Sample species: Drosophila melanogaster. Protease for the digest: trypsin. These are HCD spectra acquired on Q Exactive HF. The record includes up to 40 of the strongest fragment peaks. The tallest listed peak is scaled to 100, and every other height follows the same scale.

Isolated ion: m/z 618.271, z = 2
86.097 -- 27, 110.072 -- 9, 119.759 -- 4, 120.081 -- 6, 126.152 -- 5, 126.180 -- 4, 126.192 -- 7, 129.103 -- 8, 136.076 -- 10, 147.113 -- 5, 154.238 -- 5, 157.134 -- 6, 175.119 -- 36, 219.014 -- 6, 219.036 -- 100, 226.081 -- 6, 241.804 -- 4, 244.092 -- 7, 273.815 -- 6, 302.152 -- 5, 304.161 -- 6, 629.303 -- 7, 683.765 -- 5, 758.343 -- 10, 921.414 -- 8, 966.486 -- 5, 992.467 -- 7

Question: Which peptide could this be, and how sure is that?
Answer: ENAYEYYQR - 99%

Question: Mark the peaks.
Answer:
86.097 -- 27 [?], 110.072 -- 9 [?], 119.759 -- 4 [?], 120.081 -- 6 [?], 126.152 -- 5 [?], 126.180 -- 4 [?], 126.192 -- 7 [?], 129.103 -- 8 [?], 136.076 -- 10 [Y immonium], 147.113 -- 5 [?], 154.238 -- 5 [?], 157.134 -- 6 [?], 175.119 -- 36 [y1], 219.014 -- 6 [?], 219.036 -- 100 [?], 226.081 -- 6 [b2-H2O], 241.804 -- 4 [?], 244.092 -- 7 [b2], 273.815 -- 6 [?], 302.152 -- 5 [?], 304.161 -- 6 [?], 629.303 -- 7 [y4], 683.765 -- 5 [?], 758.343 -- 10 [y5], 921.414 -- 8 [y6], 966.486 -- 5 [?], 992.467 -- 7 [?]

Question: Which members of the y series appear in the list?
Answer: y1, y4, y5 and y6.

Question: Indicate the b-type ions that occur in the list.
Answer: b2.

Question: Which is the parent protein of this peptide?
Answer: Mechanosensitive cation channel Tmem63 (Tmem63, Q6NP91), residues 315 to 323.